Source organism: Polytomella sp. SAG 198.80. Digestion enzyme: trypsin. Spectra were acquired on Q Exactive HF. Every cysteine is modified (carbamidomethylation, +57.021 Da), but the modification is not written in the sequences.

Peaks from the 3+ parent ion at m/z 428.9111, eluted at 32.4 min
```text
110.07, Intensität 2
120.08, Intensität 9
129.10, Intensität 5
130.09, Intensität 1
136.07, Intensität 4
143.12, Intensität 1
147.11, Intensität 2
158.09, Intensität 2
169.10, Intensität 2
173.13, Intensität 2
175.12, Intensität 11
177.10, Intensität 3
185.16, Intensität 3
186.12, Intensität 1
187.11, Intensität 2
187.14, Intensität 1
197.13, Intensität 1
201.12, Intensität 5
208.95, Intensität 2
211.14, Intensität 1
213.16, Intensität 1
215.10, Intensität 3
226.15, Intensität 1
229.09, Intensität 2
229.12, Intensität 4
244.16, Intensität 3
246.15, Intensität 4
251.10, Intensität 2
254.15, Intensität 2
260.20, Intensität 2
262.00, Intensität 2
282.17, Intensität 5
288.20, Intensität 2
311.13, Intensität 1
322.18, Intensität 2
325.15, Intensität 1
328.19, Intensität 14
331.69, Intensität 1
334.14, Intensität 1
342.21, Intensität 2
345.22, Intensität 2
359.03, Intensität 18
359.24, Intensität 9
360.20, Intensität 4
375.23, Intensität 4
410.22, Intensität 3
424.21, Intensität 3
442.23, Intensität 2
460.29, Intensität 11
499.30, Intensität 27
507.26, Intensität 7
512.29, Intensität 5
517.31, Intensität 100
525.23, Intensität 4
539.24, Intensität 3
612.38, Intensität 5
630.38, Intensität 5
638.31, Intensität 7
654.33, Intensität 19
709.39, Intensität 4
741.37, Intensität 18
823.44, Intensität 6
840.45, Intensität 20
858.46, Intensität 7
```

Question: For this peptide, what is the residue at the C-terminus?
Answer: It is arginine (R).

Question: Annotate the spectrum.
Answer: y1 at 175.12, y2 at 246.15, y3 at 359.24, y4 at 460.29, y5 at 517.31, b2 at 215.10, b3 at 328.19, y1-NH3 at 158.09, y3-NH3 at 342.21, y5-H2O at 499.30, y6-H2O at 612.38, b6-NH3 at 638.31, a2 at 187.11, internal-LV-CO at 185.16, internal-LV at 213.16, internal-NN at 229.09, internal-DLVN at 442.23

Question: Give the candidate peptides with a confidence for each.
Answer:
- VDLVNNLGTIAR: 0.99